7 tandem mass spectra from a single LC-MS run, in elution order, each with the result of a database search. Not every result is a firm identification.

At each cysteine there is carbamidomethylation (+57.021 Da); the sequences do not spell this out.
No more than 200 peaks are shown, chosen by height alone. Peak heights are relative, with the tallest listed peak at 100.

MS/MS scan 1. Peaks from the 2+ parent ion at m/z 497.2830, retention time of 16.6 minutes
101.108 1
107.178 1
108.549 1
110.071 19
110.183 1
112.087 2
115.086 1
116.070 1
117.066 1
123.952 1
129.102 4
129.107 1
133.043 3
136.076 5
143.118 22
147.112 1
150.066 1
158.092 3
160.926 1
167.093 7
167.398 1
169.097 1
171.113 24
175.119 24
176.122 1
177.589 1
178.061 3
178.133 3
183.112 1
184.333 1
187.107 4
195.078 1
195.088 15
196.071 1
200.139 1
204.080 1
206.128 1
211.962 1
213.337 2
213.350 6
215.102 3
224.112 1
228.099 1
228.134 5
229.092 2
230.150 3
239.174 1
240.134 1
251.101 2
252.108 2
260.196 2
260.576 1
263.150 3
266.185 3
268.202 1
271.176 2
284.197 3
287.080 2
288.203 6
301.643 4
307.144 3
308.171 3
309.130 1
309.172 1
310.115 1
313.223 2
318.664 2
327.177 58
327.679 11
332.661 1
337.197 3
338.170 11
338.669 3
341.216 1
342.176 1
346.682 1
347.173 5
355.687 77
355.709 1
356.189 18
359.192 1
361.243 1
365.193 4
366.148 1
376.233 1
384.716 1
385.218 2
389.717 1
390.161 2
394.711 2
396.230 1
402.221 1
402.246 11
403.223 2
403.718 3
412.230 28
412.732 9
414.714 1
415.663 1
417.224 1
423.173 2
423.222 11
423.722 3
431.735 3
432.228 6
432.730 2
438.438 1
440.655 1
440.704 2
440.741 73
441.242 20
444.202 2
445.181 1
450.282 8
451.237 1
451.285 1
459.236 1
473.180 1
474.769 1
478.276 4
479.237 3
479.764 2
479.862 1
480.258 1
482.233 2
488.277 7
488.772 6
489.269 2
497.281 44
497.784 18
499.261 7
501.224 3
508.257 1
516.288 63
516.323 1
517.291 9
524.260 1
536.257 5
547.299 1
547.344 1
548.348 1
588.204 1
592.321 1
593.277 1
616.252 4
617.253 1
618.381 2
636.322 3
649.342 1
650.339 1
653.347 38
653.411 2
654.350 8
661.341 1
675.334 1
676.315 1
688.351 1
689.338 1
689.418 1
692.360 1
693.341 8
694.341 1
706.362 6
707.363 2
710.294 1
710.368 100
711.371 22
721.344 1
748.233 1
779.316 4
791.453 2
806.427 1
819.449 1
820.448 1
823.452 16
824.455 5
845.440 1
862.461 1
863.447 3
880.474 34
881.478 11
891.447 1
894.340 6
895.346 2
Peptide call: LGLGHNNIR
Confidence: 0.99
Explained intensity: 82%
Bond coverage: 8 of 8
Ions assigned:
- y1, 175.119
- y2, 288.203
- y3, 402.246
- y4, 516.288
- y5, 653.347
- y5(2+), 327.177
- y6, 710.368
- y6(2+), 355.687
- y7, 823.452
- y7(2+), 412.230
- y8, 880.474
- y8(2+), 440.741
- b2, 171.113
- b3, 284.197
- b4, 341.216
- b5, 478.276
- b6, 592.321
- b7, 706.362
- b8, 819.449
- y1-NH3, 158.092
- y2-NH3, 271.176
- y3-NH3, 385.218
- y4-NH3, 499.261
- y5-NH3, 636.322
- y5-NH3(2+), 318.664
- y6-NH3, 693.341
- y6-NH3(2+), 347.173
- y7-NH3, 806.427
- y7-NH3(2+), 403.718
- y8-NH3, 863.447
- y8-NH3(2+), 432.228
- b3-H2O, 266.185
- b7-H2O, 688.351
- b7-NH3, 689.338
- a2, 143.118
- a4, 313.223
- a5, 450.282
- a8, 791.453
- parent-H2O(2+), 488.277
- parent-NH3(2+), 488.772
- parent(2+), 497.281
- int GH-CO, 167.093
- int GH, 195.088
- int NI-CO, 200.139
- int HN-CO, 224.112
- int NI, 228.134
- int NN, 229.092
- int HN, 252.108
- int LGH, 308.171
- int GHN, 309.130
- int NNI, 342.176
- int GLGH, 365.193
- int GHNN, 423.173
- int HNNI, 479.237
- H immonium, 110.071
- R-NH3 immonium, 112.087
- y1 13C, 176.122
- int LGH 13C, 309.172
- y5(2+) 13C, 327.679
- y6(2+) 13C, 356.189
- y7(2+) 13C, 412.732
- y8-NH3(2+) 13C, 432.730
- y8(2+) 13C, 441.242
- a5 13C, 451.285
- parent(2+) 13C, 497.784
- y4 13C, 517.291
- y5 13C, 654.350
- y6-NH3 13C, 694.341
- b7 13C, 707.363
- y6 13C, 711.371
- b8 13C, 820.448
- y7 13C, 824.455
- y8 13C, 881.478

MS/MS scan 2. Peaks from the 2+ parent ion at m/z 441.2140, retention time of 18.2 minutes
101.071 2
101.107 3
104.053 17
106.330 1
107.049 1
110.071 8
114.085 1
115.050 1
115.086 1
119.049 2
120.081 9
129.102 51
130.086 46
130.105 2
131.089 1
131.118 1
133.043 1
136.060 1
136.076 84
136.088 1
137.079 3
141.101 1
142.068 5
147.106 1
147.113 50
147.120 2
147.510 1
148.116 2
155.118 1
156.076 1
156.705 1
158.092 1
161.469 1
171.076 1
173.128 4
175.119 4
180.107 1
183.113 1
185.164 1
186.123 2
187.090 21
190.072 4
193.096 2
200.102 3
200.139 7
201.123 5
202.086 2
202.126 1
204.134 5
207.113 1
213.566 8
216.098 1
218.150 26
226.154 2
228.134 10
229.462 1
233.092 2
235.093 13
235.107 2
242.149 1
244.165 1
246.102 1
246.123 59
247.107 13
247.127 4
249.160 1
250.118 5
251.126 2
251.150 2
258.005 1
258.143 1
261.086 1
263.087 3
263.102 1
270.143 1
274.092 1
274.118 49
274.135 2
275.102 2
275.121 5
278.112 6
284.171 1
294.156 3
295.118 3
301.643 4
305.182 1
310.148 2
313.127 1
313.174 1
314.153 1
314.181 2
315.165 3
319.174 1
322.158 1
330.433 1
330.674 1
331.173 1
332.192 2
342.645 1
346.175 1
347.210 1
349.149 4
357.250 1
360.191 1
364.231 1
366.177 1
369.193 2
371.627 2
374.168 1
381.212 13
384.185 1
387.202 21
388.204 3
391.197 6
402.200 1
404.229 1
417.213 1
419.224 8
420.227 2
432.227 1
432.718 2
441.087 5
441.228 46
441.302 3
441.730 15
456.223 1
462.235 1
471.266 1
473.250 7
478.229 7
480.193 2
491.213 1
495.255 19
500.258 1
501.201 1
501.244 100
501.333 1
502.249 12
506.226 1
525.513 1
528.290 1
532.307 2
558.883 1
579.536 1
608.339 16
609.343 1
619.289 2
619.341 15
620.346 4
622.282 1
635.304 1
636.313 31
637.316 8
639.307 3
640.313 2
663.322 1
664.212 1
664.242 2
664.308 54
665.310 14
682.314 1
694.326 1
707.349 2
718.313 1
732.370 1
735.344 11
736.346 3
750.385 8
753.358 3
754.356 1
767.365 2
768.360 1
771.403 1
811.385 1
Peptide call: MMSLSQGK
Confidence: 0.99
Explained intensity: 22%
Bond coverage: 7 of 7
Ions assigned:
- y1, 147.113
- y2, 204.134
- y3, 332.192
- y4, 419.224
- y5, 532.307
- y6, 619.341
- y7, 750.385
- b2, 263.087
- y1-H2O, 129.102
- y1-NH3, 130.086
- y2-H2O, 186.123
- y3-H2O, 314.181
- y3-NH3, 315.165
- y4-NH3, 402.200
- y5-NH3(2+), 258.143
- y7-H2O, 732.370
- a2, 235.093
- Q immonium, 101.071
- K immonium, 101.107
- M immonium, 104.053
- y1-H2O 13C, 130.105
- y1-NH3 13C, 131.089
- y1 13C, 148.116
- y4 13C, 420.227
- y6 13C, 620.346

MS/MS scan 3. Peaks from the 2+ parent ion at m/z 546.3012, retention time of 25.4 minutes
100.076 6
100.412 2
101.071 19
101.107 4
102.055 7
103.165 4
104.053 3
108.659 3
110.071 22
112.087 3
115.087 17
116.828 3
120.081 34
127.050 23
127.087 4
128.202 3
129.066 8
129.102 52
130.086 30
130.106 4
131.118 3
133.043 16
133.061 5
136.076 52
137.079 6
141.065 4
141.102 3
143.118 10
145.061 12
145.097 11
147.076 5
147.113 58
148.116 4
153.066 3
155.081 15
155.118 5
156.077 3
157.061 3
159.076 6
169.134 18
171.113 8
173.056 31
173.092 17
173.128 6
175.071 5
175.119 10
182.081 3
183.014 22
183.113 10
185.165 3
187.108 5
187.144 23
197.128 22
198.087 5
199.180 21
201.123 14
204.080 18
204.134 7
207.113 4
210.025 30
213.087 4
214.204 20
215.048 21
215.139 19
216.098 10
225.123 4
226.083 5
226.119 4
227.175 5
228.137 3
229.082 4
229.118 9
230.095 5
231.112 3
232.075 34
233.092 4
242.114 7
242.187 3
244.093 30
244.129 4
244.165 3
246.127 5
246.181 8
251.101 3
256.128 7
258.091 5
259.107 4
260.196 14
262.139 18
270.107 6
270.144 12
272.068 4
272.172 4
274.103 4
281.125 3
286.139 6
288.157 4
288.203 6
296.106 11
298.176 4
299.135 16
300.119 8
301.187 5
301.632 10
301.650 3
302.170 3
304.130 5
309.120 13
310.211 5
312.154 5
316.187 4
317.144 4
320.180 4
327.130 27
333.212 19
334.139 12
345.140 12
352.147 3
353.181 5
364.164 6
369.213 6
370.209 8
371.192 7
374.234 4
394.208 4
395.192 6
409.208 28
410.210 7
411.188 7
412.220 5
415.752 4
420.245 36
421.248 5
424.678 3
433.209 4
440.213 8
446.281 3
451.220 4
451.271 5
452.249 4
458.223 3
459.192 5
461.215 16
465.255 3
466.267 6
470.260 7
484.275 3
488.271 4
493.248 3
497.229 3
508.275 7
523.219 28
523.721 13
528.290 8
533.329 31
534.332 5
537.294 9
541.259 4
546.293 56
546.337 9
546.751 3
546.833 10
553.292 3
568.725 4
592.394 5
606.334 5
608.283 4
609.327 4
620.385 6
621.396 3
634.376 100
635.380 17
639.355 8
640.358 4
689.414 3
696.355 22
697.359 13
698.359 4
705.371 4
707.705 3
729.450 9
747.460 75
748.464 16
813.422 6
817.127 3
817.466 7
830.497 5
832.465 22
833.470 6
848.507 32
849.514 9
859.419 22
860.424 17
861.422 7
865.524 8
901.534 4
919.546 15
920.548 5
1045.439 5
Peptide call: GDATLTISSVK
Confidence: 0.99
Explained intensity: 34%
Bond coverage: 9 of 10
Ions assigned:
- y1, 147.113
- y2, 246.181
- y3, 333.212
- y4, 420.245
- y5, 533.329
- y6, 634.376
- y7, 747.460
- y7(2+), 374.234
- y8, 848.507
- y9, 919.546
- b2, 173.056
- b3, 244.093
- b4, 345.140
- b5, 458.223
- y1-H2O, 129.102
- y1-NH3, 130.086
- y3-NH3, 316.187
- y7-H2O, 729.450
- y8-H2O, 830.497
- y8-H2O(2+), 415.752
- y9-H2O, 901.534
- y9-H2O(2+), 451.271
- b3-H2O, 226.083
- b4-H2O, 327.130
- b5-H2O, 440.213
- b6-H2O, 541.259
- a2, 145.061
- a3, 216.098
- a4, 317.144
- parent-H2O(2+), 537.294
- int ISS-H2O, 270.144
- int ISS, 288.157
- int TIS, 302.170
- K immonium, 101.107
- y1-H2O 13C, 130.106
- y1 13C, 148.116
- y4 13C, 421.248
- y5 13C, 534.332
- y6 13C, 635.380
- y7 13C, 748.464
- y8 13C, 849.514
- y9 13C, 920.548

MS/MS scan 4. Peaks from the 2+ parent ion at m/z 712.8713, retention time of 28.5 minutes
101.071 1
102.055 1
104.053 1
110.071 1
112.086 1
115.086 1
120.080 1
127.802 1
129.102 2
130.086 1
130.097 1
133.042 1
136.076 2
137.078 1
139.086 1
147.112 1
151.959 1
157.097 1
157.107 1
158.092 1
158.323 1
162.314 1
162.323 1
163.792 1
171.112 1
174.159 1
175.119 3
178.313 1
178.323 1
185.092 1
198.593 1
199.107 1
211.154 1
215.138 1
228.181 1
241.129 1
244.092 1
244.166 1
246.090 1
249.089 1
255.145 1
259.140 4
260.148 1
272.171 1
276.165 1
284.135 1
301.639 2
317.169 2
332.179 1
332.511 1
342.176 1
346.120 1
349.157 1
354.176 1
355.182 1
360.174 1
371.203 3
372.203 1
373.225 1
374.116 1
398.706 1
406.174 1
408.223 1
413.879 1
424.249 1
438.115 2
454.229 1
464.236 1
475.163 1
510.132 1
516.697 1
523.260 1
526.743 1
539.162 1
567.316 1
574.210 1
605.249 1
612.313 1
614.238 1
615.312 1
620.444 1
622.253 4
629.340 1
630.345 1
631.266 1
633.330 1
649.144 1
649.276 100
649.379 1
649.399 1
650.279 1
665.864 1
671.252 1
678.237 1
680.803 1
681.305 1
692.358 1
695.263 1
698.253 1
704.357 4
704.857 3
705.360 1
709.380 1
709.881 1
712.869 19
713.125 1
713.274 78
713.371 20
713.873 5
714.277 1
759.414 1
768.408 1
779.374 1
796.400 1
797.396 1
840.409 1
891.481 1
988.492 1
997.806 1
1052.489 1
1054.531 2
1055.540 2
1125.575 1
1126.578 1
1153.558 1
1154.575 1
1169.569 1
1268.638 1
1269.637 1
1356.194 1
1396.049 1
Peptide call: RVDYVYPPYPR
Confidence: 0.90
Explained intensity: 26%
Bond coverage: 8 of 10
Ions assigned:
- y1, 175.119
- y2, 272.171
- y5, 629.340
- y7, 891.481
- y8, 1054.531
- y9, 1169.569
- y10, 1268.638
- b3, 371.203
- b5, 633.330
- b5(2+), 317.169
- b6, 796.400
- b6(2+), 398.706
- b9, 1153.558
- y1-H2O, 157.107
- y1-NH3, 158.092
- y2-NH3, 255.145
- y5-NH3, 612.313
- b3-NH3, 354.176
- b5-H2O, 615.312
- b6-NH3, 779.374
- a2, 228.181
- a9, 1125.575
- parent-NH3(2+), 704.357
- parent(2+), 712.869
- R-NH3 immonium, 112.086
- Y immonium, 136.076
- Y immonium 13C, 137.078
- b3 13C, 372.203
- y5 13C, 630.345
- parent-NH3(2+) 13C, 704.857
- parent-NH3(2+) 13C2, 705.360
- parent(2+) 13C, 713.371
- parent(2+) 13C2, 713.873
- b6 13C, 797.396
- y8 13C, 1055.540
- a9 13C, 1126.578
- y10 13C, 1269.637

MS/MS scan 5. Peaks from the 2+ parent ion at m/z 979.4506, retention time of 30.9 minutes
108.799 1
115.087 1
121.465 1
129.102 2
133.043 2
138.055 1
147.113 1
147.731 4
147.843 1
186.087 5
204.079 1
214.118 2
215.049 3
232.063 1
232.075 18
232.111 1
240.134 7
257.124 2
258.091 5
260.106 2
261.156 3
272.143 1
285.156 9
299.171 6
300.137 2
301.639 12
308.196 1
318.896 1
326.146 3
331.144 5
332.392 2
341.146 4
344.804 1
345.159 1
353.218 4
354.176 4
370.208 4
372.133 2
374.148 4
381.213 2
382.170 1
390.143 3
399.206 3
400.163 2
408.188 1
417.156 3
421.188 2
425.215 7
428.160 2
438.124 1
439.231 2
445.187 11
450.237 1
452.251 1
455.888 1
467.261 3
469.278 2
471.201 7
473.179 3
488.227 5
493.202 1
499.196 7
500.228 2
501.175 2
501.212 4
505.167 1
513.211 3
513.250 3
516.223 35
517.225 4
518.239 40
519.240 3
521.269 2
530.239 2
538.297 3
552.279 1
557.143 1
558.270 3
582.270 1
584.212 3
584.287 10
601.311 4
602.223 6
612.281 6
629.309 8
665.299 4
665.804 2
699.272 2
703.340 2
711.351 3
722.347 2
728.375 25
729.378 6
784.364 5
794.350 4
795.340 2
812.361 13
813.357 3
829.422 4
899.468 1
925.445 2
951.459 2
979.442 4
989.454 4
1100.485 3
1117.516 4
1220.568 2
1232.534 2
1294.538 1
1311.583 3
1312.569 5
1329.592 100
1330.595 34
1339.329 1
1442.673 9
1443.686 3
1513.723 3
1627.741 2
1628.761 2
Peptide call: ACVNALPDQCTPLPCNK
Confidence: 0.50
Alternative assignments: ACVNAIPDQCTPLPCNK (0.50)
Ions assigned for the first candidate:
- y1, 147.113
- y2, 261.156
- y3, 421.188
- y4, 518.239
- y6, 728.375
- y7, 829.422
- y8, 989.454
- y9, 1117.516
- y10, 1232.534
- y11, 1329.592
- y11(2+), 665.299
- y12, 1442.673
- y13, 1513.723
- y14, 1627.741
- b2, 232.075
- b3, 331.144
- b4, 445.187
- b5, 516.223
- b6, 629.309
- y1-H2O, 129.102
- y4-H2O, 500.228
- y4-NH3, 501.212
- y6-NH3, 711.351
- y9-NH3, 1100.485
- y11-H2O, 1311.583
- y11-NH3, 1312.569
- b4-NH3, 428.160
- b5-NH3, 499.196
- b6-NH3, 612.281
- a2, 204.079
- a5, 488.227
- a6, 601.311
- int NA, 186.087
- int VN, 214.118
- int CV-CO, 232.111
- int PC, 258.091
- int CV, 260.106
- int VNA, 285.156
- int NAL, 299.171
- int PLP, 308.196
- int PDQ, 341.146
- int PCN, 372.133
- int CVN, 374.148
- int QCT, 390.143
- int PDQC, 501.175
- int PLPCN, 582.270
- int PDQCT, 602.223
- int PDQCTP, 699.272
- C(cam) immonium, 133.043
- b5 13C, 517.225
- y4 13C, 519.240
- y11(2+) 13C, 665.804
- y6 13C, 729.378
- y11 13C, 1330.595
- y12 13C, 1443.686

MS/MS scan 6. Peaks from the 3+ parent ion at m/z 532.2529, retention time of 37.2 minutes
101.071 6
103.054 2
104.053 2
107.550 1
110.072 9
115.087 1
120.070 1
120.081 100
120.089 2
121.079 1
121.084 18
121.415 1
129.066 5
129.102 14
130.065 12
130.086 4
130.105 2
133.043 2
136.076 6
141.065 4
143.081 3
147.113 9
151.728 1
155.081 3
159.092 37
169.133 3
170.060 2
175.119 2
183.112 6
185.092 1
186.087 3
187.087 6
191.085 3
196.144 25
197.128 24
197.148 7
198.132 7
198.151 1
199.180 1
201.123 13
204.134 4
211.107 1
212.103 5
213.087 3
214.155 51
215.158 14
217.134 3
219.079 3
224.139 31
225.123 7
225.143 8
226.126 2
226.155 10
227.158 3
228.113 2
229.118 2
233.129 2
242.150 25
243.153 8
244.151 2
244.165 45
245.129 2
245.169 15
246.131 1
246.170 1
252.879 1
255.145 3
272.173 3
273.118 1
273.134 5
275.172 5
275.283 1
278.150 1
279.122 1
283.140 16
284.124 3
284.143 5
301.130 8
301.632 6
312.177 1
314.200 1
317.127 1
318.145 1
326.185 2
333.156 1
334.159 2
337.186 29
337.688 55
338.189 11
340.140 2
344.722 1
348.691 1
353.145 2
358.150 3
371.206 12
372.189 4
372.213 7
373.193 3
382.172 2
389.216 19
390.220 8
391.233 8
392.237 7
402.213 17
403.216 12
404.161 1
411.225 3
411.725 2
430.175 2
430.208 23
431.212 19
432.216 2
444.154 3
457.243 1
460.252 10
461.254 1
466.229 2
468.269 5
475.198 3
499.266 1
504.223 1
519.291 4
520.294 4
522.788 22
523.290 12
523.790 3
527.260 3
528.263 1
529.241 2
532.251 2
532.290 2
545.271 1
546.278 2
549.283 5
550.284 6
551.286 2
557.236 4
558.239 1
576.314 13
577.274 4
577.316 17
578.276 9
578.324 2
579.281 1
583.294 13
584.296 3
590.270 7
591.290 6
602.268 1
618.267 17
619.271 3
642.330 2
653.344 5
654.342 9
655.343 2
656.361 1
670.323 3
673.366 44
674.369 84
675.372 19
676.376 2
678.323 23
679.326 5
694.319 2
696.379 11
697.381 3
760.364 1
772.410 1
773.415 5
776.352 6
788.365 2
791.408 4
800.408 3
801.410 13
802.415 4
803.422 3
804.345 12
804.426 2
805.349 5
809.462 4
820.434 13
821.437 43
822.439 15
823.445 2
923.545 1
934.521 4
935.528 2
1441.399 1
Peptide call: HYGPYWLSMANAGK
Confidence: 0.99
Explained intensity: 18%
Bond coverage: 11 of 13
Ions assigned:
- y1, 147.113
- y2, 204.134
- y3, 275.172
- y4, 389.216
- y5, 460.252
- y6, 591.290
- y7, 678.323
- y8, 791.408
- y12(3+), 432.216
- b2, 301.130
- b3, 358.150
- b5, 618.267
- b6, 804.345
- y1-H2O, 129.102
- y1-NH3, 130.086
- y4-H2O, 371.206
- y4-NH3, 372.189
- b3-H2O, 340.140
- a2, 273.134
- a5, 590.270
- a6, 776.352
- parent(3+), 532.251
- M immonium, 104.053
- H immonium, 110.072
- Y immonium, 136.076
- W immonium, 159.092
- y1-H2O 13C, 130.105
- y4-H2O 13C, 372.213
- y4 13C, 390.220
- y5 13C, 461.254
- b5 13C, 619.271
- y7 13C, 679.326
- b6 13C, 805.349
Another precursor seems to contribute: QLFPGGAFPK, charge 2, m/z 531.29; its peaks: b2 242.150, y2 244.165, y3 391.233, y5 519.291, y6 576.314, y7 673.366, y8 820.434

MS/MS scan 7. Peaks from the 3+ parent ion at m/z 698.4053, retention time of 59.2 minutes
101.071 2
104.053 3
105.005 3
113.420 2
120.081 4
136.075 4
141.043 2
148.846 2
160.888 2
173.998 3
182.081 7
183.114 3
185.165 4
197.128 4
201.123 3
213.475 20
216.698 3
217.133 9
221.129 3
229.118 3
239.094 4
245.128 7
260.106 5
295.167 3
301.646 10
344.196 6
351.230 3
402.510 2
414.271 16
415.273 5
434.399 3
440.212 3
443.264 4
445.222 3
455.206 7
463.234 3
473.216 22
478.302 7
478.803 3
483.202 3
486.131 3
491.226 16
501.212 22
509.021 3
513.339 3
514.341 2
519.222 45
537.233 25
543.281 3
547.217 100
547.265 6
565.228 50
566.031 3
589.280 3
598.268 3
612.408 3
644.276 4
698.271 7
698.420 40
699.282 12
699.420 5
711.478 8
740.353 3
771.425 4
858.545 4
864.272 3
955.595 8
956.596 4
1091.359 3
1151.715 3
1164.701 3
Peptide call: EVTVGANSALPVPFVVVPIGK
Confidence: 0.90
Explained intensity: 13%
Bond coverage: 8 of 20
Ions assigned:
- y4, 414.271
- y5, 513.339
- y6, 612.408
- y7, 711.478
- y8, 858.545
- y9, 955.595
- y9(2+), 478.302
- y11, 1151.715
- b2, 229.118
- b8-H2O, 740.353
- a2, 201.123
- F immonium, 120.081
- y4 13C, 415.273
- y9(2+) 13C, 478.803
- y9 13C, 956.596

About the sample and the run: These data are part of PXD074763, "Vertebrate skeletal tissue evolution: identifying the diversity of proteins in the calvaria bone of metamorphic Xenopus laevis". This sample is of Xenopus laevis origin. The study characterises the protein composition of calvaria (frontoparietal) bone from metamorphic Xenopus laevis tadpoles, to compare variation between sister proteins produced by gene duplication. Bone matrix proteins were extracted sequentially with guanidine (E1) and then EDTA (E2) and analysed by shotgun proteomics. Recorded for this sample: material: calvaria bone (frontoparietal); time: stage NF60 (metamorphic tadpole). Peptides were produced with trypsin as the protease. MS2 spectra: HCD, acquired on Q Exactive HF-X.